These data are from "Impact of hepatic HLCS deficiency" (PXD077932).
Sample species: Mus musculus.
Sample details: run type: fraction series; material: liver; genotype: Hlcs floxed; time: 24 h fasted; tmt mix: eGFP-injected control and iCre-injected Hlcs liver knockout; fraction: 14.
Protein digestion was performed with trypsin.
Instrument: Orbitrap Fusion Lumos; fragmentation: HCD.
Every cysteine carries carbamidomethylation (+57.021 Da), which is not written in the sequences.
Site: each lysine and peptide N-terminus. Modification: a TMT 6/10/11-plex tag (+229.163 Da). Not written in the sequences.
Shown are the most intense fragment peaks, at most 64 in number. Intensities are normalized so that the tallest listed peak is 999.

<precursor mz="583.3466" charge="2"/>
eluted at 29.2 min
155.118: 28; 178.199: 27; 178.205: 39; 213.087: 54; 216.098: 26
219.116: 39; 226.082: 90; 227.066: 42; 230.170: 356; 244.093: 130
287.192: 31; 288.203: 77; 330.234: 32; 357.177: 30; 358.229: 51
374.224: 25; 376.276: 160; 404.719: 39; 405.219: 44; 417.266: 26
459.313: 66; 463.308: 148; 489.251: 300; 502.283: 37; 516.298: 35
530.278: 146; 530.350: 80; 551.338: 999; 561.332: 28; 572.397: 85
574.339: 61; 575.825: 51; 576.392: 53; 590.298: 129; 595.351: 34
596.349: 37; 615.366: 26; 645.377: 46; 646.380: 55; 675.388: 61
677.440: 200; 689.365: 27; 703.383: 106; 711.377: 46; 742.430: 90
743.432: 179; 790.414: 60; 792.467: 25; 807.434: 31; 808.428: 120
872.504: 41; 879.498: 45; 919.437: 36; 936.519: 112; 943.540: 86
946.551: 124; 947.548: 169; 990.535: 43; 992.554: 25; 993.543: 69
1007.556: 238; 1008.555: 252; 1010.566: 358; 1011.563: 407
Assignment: GSDTISK (confidence 99%)
Molecular formula: C44[13C]8H90N10[15N]2O17; Monoisotopic mass: 1164.6756 Da; Error: +2.6 ppm; Bond coverage: 6 of 6; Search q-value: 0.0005; Protein match: Endothelial cell-selective adhesion molecule (Esam, Q925F2); Protein positions: 303-309; Protein's organism: Mus musculus; Order not fixed by the main ion series: none
What each peak is:
  230.170 cleaved tag
  287.192 b1
  374.224 b2
  376.276 y1
  463.308 y2
  489.251 b3
  574.339 prec-H2O++
  576.392 y3
  590.298 b4
  675.388 a5
  677.440 y4
  703.383 b5
  790.414 b6
  792.467 y5
  879.498 y6